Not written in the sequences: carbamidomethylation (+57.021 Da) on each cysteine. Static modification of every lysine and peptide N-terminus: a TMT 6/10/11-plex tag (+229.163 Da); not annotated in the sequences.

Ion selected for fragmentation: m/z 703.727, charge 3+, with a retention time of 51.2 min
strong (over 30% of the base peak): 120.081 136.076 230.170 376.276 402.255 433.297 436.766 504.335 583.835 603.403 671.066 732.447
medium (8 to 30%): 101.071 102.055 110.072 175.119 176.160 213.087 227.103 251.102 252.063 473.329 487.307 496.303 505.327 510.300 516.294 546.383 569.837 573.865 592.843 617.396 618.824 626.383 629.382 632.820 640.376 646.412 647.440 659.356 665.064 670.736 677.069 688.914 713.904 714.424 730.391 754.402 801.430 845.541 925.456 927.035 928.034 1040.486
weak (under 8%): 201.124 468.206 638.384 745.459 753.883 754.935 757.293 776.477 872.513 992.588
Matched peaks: 101.071: immonium Q, 102.055: immonium E, 120.081: immonium F, 230.170: tag ion, 376.276: y1, 402.255: b3^2+, 436.766: b4-98^2+, 487.307: y2-17, 504.335: y2, 510.300: b5-98^2+, 583.835: b6-98^2+, 603.403: y3, 632.820: b6^2+, 640.376: b7-98^2+, 671.066: parent-98^3+, 714.424: y4-18, 732.447: y4, 753.883: b8^2+, 845.541: y5, 872.513: b4-98, 992.588: y6
Peptide: KTDS(ph)FFLEVQK (0.99)
Modifications: phosphorylation on S4; Theoretical neutral mass: 2108.1527 Da; Matched intensity: 53%; Backbone bonds with an ion: 7 of 10; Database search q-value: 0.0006; Protein match: Zinc finger ZZ-type and EF-hand domain-containing protein 1 (Zzef1, Q5SSH7); Organism: Mus musculus; Neutral mass: 2108.159 Da; Residues whose order the peaks leave open: K1-D3, S4-F5

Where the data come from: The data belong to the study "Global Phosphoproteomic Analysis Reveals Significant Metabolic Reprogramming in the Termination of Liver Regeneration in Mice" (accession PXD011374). Taxon: Mus musculus. Liver lysed in 8 M urea, reduced, alkylated and trypsin-digested. Peptides TMT-labelled and pooled, fractionated by high-pH reverse-phase HPLC into 12 fractions, IMAC phosphopeptide enrichment, then LC-MS/MS on a Q Exactive Plus. Sample conditions: material: liver; extract: phosphopeptides (IMAC enrichment). Digest: trypsin. The mass spectrometer used was Q Exactive Plus, with HCD as the fragmentation method.